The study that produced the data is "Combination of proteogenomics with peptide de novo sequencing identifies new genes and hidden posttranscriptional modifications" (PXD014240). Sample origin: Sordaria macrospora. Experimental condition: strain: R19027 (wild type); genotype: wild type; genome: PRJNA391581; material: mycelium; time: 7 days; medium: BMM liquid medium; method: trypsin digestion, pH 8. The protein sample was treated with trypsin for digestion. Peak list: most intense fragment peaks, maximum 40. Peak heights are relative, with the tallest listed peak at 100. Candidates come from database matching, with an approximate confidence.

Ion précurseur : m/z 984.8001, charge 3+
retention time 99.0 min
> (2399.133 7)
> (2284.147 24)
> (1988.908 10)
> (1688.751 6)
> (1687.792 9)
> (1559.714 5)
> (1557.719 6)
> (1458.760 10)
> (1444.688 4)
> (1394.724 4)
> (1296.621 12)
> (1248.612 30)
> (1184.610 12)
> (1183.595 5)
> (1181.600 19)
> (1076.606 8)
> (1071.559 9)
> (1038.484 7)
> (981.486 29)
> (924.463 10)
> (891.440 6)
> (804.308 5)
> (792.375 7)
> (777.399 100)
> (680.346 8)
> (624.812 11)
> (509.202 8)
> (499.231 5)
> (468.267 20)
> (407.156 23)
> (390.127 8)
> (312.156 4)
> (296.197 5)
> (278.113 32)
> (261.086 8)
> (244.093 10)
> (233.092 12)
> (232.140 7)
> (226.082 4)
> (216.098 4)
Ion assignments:
232.140 y2 +GR
468.267 y4 +HV
680.346 y6 +PD
777.399 y7 +P
924.463 y8 +F
981.486 y9 +G
1181.600 y11 +SL
1296.621 y12 +D
278.113 b2 +YN
407.156 b3 +E
891.440 y16-H2O^2
261.086 b2-NH3
390.127 b3-NH3
216.098 int. NE-CO
226.082 int. NE-H2O
244.093 int. NE
296.197 int. PVV
312.156 int. DPV
Candidate peptides:
* YNEFDPVVSTIENFDSLGFPPDHVGR isolated at M+1, 0.85
* something unlisted, 0.15
Modified residues: none | Chemical formula: C134H191N33O43 | Monoisotopic mass: 2950.3774 Da | Intensity explained: 60% | Source protein: Phenylalanine--tRNA ligase, mitochondrial (SMACR_06211, A0A8S8ZTT1) | Residues: 142-167